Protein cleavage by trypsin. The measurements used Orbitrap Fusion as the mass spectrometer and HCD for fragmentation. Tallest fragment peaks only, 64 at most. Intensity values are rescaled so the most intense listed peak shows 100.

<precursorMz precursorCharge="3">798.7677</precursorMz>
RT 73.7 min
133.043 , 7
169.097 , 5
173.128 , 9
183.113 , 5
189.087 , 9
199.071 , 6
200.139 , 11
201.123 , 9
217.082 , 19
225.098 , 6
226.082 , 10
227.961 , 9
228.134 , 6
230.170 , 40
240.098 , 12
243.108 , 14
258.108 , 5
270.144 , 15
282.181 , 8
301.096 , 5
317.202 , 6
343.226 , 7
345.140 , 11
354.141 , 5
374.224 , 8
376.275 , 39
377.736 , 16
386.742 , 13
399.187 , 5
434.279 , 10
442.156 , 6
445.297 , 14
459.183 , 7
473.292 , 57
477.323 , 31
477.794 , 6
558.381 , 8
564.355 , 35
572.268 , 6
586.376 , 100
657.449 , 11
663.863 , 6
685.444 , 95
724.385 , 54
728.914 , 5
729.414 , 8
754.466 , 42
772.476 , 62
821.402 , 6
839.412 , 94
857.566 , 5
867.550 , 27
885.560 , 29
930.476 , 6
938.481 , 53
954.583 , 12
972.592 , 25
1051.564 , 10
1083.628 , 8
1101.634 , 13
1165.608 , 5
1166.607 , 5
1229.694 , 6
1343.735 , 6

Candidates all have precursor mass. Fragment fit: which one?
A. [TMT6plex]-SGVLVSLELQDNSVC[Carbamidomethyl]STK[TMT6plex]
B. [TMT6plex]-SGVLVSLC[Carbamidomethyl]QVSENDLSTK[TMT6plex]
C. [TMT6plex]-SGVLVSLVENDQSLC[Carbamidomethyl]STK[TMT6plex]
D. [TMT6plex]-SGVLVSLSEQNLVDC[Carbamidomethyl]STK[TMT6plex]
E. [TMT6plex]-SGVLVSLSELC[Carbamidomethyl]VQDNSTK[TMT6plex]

D

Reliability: very high, 99%
Peak identities:
mz,ion
133.043,Imm-C(cam)
173.128,int. SL-CO
183.113,int. SL-H2O
189.087,int. ST
199.071,int. SE-H2O
200.139,int. NL-CO
201.123,int. SL
217.082,int. SE
228.134,int. NL
230.170,whole tag
240.098,int. EQ-H2O
243.108,int. QN
258.108,int. EQ
317.202,b1
345.140,int. SEQ
374.224,b2
376.275,y1
445.297,a3
459.183,int. SEQN
473.292,b3
477.323,y2
558.381,a4
564.355,y3
586.376,b4
657.449,a5
685.444,b5
724.385,y4
754.466,b6-H2O
772.476,b6
821.402,y5-H2O
839.412,y5
857.566,a7
867.550,b7-H2O
885.560,b7
938.481,y6
954.583,b8-H2O
972.592,b8
1051.564,y7
1083.628,b9-H2O
1101.634,b9
1165.608,y8
1166.607,y8 isotope
1229.694,b10
1343.735,b11